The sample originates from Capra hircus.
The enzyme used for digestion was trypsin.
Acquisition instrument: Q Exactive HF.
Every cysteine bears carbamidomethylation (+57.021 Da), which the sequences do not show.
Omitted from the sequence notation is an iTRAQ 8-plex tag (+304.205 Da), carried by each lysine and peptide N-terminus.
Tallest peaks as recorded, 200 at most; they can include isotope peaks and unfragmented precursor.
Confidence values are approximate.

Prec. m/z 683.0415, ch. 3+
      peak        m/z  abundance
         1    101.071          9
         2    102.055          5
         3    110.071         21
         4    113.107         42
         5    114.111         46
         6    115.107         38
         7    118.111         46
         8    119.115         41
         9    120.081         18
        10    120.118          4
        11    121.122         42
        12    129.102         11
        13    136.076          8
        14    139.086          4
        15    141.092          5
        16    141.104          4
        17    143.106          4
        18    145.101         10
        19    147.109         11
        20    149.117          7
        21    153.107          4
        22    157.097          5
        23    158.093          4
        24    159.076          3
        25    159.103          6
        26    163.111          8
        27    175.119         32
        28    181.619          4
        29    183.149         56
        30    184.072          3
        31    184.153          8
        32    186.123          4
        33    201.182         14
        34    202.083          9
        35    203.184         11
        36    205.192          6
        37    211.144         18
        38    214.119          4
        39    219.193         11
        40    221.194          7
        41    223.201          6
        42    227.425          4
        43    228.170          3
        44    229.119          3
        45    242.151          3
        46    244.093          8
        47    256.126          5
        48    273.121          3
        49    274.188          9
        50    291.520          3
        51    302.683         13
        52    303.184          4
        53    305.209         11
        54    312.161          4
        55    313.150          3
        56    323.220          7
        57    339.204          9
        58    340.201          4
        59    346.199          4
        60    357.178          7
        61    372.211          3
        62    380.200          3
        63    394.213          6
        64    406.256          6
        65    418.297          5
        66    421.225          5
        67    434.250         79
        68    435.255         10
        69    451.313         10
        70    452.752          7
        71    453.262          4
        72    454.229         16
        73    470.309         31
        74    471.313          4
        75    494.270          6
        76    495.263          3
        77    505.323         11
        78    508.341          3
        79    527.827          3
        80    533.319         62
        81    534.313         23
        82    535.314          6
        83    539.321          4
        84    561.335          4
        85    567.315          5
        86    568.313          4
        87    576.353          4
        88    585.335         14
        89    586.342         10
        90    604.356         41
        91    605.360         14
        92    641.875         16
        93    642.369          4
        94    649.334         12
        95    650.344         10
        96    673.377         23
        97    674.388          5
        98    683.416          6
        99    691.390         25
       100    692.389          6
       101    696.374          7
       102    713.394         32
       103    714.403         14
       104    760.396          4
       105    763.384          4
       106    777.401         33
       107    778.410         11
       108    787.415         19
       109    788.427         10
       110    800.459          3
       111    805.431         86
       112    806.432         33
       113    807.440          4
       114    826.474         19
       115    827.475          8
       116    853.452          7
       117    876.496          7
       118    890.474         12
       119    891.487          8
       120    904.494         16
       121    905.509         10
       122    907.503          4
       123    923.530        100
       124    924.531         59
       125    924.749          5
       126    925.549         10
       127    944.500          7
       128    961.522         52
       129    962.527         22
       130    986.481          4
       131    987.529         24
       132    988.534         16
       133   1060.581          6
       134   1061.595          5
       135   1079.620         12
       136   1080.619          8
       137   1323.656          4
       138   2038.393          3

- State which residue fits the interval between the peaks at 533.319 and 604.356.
  The gap amounts to 71.037; the matching residue is alanine (A) at residue mass 71.037.

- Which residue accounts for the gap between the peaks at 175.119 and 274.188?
  The difference is 99.069, which corresponds to valine (V), residue mass 99.068.

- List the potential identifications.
  EVASNVGVPLQDLM(+15.99)VR
Match confidence: almost certain
Not ruled out: n/a

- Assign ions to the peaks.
  175.119 y1, 274.188 y2, 421.225 y3, 534.313 y4, 649.334 y5, 777.401 y6, 890.474 y7, 987.529 y8, 494.270 y8^2, 434.250 b1, 533.319 b2, 604.356 b3, 691.390 b4, 805.431 b5, 904.494 b6, 961.522 b7, 1060.581 b8, 158.093 y1-NH3, 470.309 y4-CH4SO, 585.335 y5-CH4SO, 713.394 y6-CH4SO, 380.200 y6-H2O^2, 826.474 y7-CH4SO, 923.530 y8-CH4SO, 1079.620 y10-CH4SO, 673.377 b4-H2O, 787.415 b5-H2O, 944.500 b7-NH3, 406.256 a1, 505.323 a2, 576.353 a3, 129.102 int(VG-CO), 157.097 int(VG), 159.076 int(AS), 183.149 int(PL-CO), 184.072 int(SN-H2O), 186.123 int(NV-CO), 202.083 int(SN), 211.144 int(PL), 214.119 int(NV), 229.119 int(DL), 242.151 int(LQ), 244.093 int(QD), 339.204 int(PLQ), 357.178 int(LQD), 454.229 int(PLQD), 567.315 int(PLQDL), 101.071 Imm-Q, 102.055 Imm-E, 113.107 tag reporter, 114.111 tag reporter, 115.107 tag reporter, 118.111 tag reporter, 119.115 tag reporter, 120.118 tag reporter, 121.122 tag reporter, 184.153 int(PL-CO) M+1, 435.255 b1 M+1, 471.313 y4-CH4SO M+1, 535.314 y4 M+1, 586.342 y5-CH4SO M+1, 605.360 b3 M+1, 692.389 b4 M+1, 714.403 y6-CH4SO M+1, 778.410 y6 M+1, 806.432 b5 M+1, 807.440 b5 M+2, 827.475 y7-CH4SO M+1, 924.531 y8-CH4SO M+1, 962.527 b7 M+1, 988.534 y8 M+1, 1080.619 y10-CH4SO M+1

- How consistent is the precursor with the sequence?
  Calculation gives m/z 683.0435, hence an error of -2.9 ppm.